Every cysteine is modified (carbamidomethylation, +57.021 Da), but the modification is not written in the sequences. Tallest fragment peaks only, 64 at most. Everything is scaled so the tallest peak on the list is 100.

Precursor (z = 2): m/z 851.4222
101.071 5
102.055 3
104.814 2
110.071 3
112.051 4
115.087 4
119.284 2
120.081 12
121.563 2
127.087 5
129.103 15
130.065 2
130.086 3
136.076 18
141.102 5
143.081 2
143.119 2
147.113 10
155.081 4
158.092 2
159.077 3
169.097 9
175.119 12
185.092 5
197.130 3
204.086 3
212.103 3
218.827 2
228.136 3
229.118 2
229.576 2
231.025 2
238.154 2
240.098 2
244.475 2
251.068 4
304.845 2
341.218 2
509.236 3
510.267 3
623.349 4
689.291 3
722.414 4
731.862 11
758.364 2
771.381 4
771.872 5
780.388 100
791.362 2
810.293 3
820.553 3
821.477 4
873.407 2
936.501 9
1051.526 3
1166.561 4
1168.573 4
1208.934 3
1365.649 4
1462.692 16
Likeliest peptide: AAPPAQDDDVVLSTFR [99%]
Modified residues: none
Formula: C74H116N20O26
Calculated monoisotopic mass: 1700.8370 Da
Matched intensity: 62%
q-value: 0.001
From protein: Uncharacterized protein (D9Q98_001862, A0A9D4TV81)
Precursor neutral mass: 1700.830 Da
Residues whose order the peaks leave open: A5-Q6, S13-F15
Interpreted peaks:
* 101.071 = immonium Q
* 115.087 = a2
* 120.081 = immonium F
* 141.102 = internal AP-28
* 143.081 = b2
* 158.092 = y1-17
* 169.097 = internal AP
* 175.119 = y1
* 509.236 = internal PPAQD
* 510.267 = y4
* 623.349 = y5
* 722.414 = y6
* 731.862 = y13(2+)
* 771.381 = y14-18(2+)
* 771.872 = y14-17(2+)
* 780.388 = y14(2+)
* 821.477 = y7
* 936.501 = y8
* 1051.526 = y9
* 1166.561 = y10
* 1365.649 = y12
* 1462.692 = y13

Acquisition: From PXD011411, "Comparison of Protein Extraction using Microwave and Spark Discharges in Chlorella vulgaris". Species: Chlorella vulgaris. Sample details: material: whole cells; treatment: spark discharge; extract: pellet; time: directly processed. The proteins underwent trypsin digestion. Instrument = Q Exactive; fragmentation = HCD.